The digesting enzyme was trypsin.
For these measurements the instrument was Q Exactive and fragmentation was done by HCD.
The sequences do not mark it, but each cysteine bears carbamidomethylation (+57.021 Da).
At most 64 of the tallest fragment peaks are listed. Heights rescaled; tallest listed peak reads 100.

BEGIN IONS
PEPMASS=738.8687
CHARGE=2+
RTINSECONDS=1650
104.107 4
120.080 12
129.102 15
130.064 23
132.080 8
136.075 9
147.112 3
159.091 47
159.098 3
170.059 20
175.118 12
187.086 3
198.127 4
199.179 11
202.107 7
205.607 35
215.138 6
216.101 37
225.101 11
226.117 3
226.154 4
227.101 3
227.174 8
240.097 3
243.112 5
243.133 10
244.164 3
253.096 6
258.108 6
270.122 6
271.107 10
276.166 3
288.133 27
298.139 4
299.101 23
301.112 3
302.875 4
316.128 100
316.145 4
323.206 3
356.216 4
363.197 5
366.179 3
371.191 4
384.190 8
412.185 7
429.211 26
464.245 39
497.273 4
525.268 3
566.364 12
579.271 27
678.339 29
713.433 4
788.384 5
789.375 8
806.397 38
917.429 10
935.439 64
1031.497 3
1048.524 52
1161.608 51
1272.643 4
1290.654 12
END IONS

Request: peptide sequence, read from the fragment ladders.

The precursor, m/z 738.8687 with charge state 2+, has neutral mass 1475.723 Da.

For the y series, read from the C-terminus and start from water plus a proton (19.018):
y1 175.118: +156.100 = R
y2 276.166: +101.048 = T
y3 363.197: +87.031 = S
y4 464.245: +101.048 = T
y5 579.271: +115.026 = D
y6 678.339: +99.068 = V
y7 806.397: +128.058 = Q
y8 935.439: +129.042 = a gap consistent with E
y9 1048.524: +113.085 = L/I
y10 1161.608: +113.084 = L/I
y11 1290.654: +129.046 = E
Last y ion to whole peptide (MH+): 186.08 = W

b-ion series, N-terminus onward, starting at 1.007 (a proton):
b2 316.128: +315.121 = possibly E + W
b3 429.211: +113.083 = L/I

Partial sequence: WELL<gap 129.042>QVDTSTR. Mass does not tell L from I, so L stands for either.

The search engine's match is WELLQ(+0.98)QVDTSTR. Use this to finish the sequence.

129.042 = Q(+0.98) (calculated 129.043)
Whole peptide: calculated 1475.726 Da, measured 1475.723.

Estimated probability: 0.99
Peaks accounted for: b2+ at 316.128, y8+ at 935.439, y9+ at 1048.524, y10+ at 1161.608, imm W at 159.091, y4+ at 464.245, y7+ at 806.397, y6+ at 678.339, y5+ at 579.271, a2+ at 288.133, b3+ at 429.211, y11+ at 1290.654, y1+ at 175.118, LL-CO internal at 199.179, EL internal at 243.133, y8-H2O+ at 917.429, y7-NH3+ at 789.375, LL internal at 227.174, Q(+0.98)Q internal at 258.108, EL-CO internal at 215.138, y3+ at 363.197, y7-H2O+ at 788.384, y11-H2O+ at 1272.643, LQ(+0.98)Q internal at 371.191, ELL internal at 356.216, y2+ at 276.166, y9-NH3+ at 1031.497